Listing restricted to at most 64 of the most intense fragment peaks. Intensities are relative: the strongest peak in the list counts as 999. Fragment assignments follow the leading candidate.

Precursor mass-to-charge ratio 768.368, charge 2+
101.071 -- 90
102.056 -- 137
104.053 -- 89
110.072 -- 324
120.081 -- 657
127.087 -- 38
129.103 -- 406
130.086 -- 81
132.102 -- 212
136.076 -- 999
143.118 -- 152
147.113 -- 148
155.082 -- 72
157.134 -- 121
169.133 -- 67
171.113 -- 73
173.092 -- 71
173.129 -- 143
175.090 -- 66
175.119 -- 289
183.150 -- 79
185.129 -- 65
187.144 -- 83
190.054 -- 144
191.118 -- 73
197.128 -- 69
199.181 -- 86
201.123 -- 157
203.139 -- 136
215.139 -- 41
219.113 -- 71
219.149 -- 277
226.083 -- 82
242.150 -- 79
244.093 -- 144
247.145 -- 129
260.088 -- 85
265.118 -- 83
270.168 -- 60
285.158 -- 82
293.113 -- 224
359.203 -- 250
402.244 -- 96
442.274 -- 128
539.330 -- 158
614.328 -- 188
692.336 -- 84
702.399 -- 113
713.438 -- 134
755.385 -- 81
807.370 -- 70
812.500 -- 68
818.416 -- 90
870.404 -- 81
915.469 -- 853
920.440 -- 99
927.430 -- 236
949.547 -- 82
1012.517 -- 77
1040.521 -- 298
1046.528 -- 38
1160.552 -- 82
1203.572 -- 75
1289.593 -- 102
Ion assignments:
* 102.06 = imm(E)
* 104.05 = imm(M)
* 120.08 = imm(F)
* 175.12 = y1
* 219.15 = a2
* 247.15 = b2
* 402.24 = y3
* 614.33 = y5
* 818.42 = y7
* 915.47 = y8
* 1160.55 = y10
* 1289.59 = y11
Possible sequences:
1) FVENMPGFPDNIR (confidence 99%)
Modified residues: none
Molecular formula: C69H102N18O20S
Theoretical neutral mass: 1534.7238 Da
Intensity explained: 30%
Backbone bonds with an ion: 7 of 12
From protein: Adipocyte plasma membrane-associated protein (APMAP, Q9HDC9)
Residues: 297-309
Taxon: Homo sapiens
Precursor neutral mass: 1534.721 Da
Order not fixed by the main ion series: F1-V2, N4-M5, G7-F8, P9-D10, N11-I12

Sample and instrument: Species of origin: Homo sapiens. Conditions of this sample: material: liver tissue; method: LC-MS/MS, Q Exactive HF. Ions fragmented via HCD.